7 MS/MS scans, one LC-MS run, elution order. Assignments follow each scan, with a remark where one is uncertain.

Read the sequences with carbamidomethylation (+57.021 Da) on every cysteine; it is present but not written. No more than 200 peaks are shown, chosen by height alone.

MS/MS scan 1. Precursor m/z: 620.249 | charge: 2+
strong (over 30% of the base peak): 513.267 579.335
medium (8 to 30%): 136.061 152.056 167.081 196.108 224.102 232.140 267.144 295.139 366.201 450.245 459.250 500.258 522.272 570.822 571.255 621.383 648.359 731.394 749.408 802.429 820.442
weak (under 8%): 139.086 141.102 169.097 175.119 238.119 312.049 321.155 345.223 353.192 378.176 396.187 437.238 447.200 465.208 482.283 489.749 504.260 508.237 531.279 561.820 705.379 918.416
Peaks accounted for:
* 579.34 = y_5+
* 571.26 = parent-H3PO4++
* 224.10 = b_3-H3PO4+
* 648.36 = y_6-H3PO4+
* 749.41 = y_7-H3PO4+
* 232.14 = y_2+
* 820.44 = y_8-H3PO4+
* 295.14 = b_4-H3PO4+
* 459.25 = y_9-H3PO4++
* 175.12 = y_1+
* 508.24 = y_9++
* 918.42 = y_8+
* 345.22 = y_3+
* 482.28 = y_4+
* 396.19 = b_5-H3PO4+
Interpretation: GS(ph)PATS(ph)PHLGR 99%
Modifications: phosphorylation on S2 and phosphorylation on S6

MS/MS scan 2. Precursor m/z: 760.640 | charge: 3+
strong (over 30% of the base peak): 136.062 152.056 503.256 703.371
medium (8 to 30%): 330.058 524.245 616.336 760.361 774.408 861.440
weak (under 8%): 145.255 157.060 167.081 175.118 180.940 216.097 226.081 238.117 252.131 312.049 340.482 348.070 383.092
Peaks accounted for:
* 503.26 = y_5+
* 703.37 = y_7+
* 774.41 = y_8+
* 861.44 = y_9+
* 524.25 = b_6-H3PO4+
* 616.34 = y_6+
* 216.10 = b_2+
* 252.13 = y_5++
* 383.09 = b_3+
* 175.12 = y_1+
Interpretation: SQS(ph)PAASDCSSSSSSASLPSSGR 85%
Modifications: phosphorylation on S3

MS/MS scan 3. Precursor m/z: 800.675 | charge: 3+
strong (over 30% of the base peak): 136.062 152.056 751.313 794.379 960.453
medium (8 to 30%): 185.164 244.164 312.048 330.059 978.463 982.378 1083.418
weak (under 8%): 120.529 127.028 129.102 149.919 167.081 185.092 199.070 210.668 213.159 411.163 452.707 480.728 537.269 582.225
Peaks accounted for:
* 960.45 = b_10-H2O+
* 794.38 = b_8+
* 978.46 = b_10+
* 185.16 = a_2+
* 244.16 = y_2+
* 982.38 = y_9-H3PO4+
* 213.16 = b_2+
* 480.73 = b_10-H2O++
* 537.27 = b_11-H2O++
* 411.16 = y_3+
* 185.09 = PS internal
* 167.08 = PS-H2O internal
* 129.10 = y_1-H2O+
Interpretation: VLSANHGDPSIQTS(ph)GSEQTS(ph)PK 35%; alternatively VLSANHGDPSIQTSGS(ph)EQTS(ph)PK 30%; alternatively VLSANHGDPSIQTSGSEQT(ph)S(ph)PK 10%; alternatively VLSANHGDPSIQT(ph)SGSEQTS(ph)PK 10%
Positional isomers that this scan does not fully resolve.

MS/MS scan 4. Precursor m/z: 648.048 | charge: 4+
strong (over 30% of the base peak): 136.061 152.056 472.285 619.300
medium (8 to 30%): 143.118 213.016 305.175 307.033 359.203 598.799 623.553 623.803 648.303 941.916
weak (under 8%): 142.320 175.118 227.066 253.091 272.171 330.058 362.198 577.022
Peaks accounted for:
* 472.29 = y_4+
* 623.80 = parent-H3PO4++++ isotope
* 359.20 = y_3+
* 143.12 = a_2+
* 623.55 = parent-H3PO4++++
* 305.18 = y_5++
* 175.12 = y_1+
* 362.20 = y_6++
* 272.17 = y_2+
Interpretation: AVDHEET(ph)PVRYSSSEVNHLSPR 45%; alternatively AVDHEETPVRYSSS(ph)EVNHLSPR 15%; alternatively AVDHEETPVRYSS(ph)SEVNHLSPR 10%; alternatively AVDHEETPVRYS(ph)SSEVNHLSPR 10%
Positional isomers that this scan does not fully resolve.

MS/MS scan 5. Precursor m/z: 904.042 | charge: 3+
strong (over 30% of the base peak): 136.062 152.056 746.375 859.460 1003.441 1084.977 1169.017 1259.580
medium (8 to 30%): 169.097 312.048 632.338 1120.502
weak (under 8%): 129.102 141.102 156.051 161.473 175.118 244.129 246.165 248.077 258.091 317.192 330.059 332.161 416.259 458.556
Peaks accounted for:
* 1169.02 = y_22-H3PO4++
* 1003.44 = y_19-H3PO4++
* 1084.98 = y_20-H3PO4++
* 1259.58 = y_12-H3PO4+
* 859.46 = y_8+
* 746.38 = y_7+
* 169.10 = PA internal
* 1120.50 = y_21-H3PO4++
* 632.34 = y_6+
* 332.16 = PAY internal
* 317.19 = y_3+
* 416.26 = y_4+
* 141.10 = PA-CO internal
* 175.12 = y_1+
* 258.09 = b_3-H2O+
* 244.13 = DK internal
Interpretation: GSMPAYSGNNMDKSDS(ph)ELNSEVAAR 50%; alternatively GSMPAYSGNNMDKS(ph)DSELNSEVAAR 35%
Positional isomers that this scan does not fully resolve.

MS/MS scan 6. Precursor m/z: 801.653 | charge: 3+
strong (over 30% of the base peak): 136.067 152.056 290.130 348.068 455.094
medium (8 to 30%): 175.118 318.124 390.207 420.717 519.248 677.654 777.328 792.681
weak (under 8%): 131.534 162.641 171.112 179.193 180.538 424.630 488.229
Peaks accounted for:
* 290.13 = a_2+
* 318.12 = b_2+
* 390.21 = y_3+
* 777.33 = y_6+
* 175.12 = y_1+
* 519.25 = y_4+
* 488.23 = b_4+
Interpretation: MWVAVASAYSYS(ph)DDEEETNR 30%; alternatively MWVAVASAYS(ph)YSDDEEETNR 20%; alternatively MWVAVASAYSY(ph)SDDEEETNR 15%; alternatively MWVAVASAY(ph)SYSDDEEETNR 10%
Positional isomers that this scan does not fully resolve.

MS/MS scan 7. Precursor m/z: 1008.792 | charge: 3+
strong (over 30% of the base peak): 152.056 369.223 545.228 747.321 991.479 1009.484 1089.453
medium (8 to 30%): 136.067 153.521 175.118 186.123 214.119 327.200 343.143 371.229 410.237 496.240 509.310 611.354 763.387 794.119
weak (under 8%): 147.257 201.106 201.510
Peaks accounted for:
* 1089.45 = y_9+
* 991.48 = y_9-H3PO4+
* 369.22 = y_3+
* 747.32 = y_6+
* 545.23 = y_9++
* 410.24 = b_4-H2O+
* 214.12 = b_2+
* 186.12 = a_2+
* 343.14 = PMN internal
* 496.24 = y_9-H3PO4++
* 175.12 = y_1+
* 509.31 = b_5-H2O+
* 763.39 = y_7-H3PO4+
* 327.20 = b_3+
* 371.23 = LTVG internal
Interpretation: NVLTVGSVSSEELDENYVPMNPNS(ph)PPR 90%
Modifications: phosphorylation on S24

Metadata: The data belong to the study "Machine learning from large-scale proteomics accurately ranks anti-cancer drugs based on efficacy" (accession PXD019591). The sample material stems from Homo sapiens. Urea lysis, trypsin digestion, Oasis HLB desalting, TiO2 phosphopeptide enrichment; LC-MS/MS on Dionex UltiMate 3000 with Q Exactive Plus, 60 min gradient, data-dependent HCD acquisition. The proteins underwent trypsin digestion. Which instrument? Q Exactive Plus.